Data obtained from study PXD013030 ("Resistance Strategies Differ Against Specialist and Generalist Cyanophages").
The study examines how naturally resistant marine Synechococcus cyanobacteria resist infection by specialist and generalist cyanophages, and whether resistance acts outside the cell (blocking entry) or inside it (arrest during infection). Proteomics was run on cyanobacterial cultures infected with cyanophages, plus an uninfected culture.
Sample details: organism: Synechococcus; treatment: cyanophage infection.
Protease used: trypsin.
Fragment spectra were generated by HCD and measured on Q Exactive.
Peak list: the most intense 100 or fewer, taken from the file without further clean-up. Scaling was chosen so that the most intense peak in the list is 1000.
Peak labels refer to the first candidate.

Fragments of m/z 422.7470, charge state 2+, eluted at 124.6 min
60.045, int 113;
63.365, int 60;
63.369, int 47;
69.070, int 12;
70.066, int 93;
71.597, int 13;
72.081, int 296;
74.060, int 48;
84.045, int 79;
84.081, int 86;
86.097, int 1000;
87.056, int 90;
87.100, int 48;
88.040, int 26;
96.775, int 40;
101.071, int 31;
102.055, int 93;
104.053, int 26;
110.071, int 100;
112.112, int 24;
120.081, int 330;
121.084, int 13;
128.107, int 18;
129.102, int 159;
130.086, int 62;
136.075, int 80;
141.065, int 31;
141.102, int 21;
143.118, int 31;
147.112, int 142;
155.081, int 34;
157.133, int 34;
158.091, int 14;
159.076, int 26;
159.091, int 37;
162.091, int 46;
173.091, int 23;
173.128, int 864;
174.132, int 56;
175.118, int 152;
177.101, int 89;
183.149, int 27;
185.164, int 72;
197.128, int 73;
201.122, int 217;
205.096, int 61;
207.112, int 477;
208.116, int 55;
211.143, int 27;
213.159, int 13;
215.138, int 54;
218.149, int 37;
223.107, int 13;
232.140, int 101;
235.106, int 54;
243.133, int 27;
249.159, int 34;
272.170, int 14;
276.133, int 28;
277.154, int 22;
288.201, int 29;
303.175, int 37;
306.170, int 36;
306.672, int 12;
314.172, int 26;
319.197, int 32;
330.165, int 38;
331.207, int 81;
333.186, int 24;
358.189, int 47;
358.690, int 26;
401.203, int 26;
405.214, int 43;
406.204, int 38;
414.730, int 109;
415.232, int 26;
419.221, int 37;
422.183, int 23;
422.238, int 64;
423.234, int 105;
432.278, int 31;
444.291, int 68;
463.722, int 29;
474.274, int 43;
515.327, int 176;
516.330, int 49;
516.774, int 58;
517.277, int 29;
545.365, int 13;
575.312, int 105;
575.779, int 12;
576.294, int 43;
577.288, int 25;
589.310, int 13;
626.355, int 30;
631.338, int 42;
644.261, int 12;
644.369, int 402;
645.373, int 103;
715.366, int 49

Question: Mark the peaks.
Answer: 86.097 = immonium L/I, 173.128 = a2, 644.369 = y6, 72.081 = immonium V, 201.122 = b2, 515.327 = y5, 175.118 = y1, 60.045 = a1, 645.373 = y6 iso1, 232.140 = y2, 102.055 = immonium E, 331.207 = y3, 84.045 = immonium E-H2O, 185.164 = internal LV-CO, 444.291 = y4, 174.132 = a2 iso1, 215.138 = internal IE-CO, 516.330 = y5 iso1, 87.100 = immonium L/I iso1, 330.165 = b3, 626.355 = y6-H2O, 243.133 = internal IE, 401.203 = b4, 314.172 = y6-NH3²⁺, 158.091 = y1-NH3, 213.159 = internal LV

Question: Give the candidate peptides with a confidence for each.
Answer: SIEALVGR
Estimated probability: 99%
Also possible: none close

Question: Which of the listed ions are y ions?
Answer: y1, y2, y3, y4, y5 and y6.

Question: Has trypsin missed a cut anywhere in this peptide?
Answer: No missed cleavages.

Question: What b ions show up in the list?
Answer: b2, b3 and b4.

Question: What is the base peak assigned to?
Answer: m/z 86.097: immonium L/I, the immonium ion of leucine or isoleucine.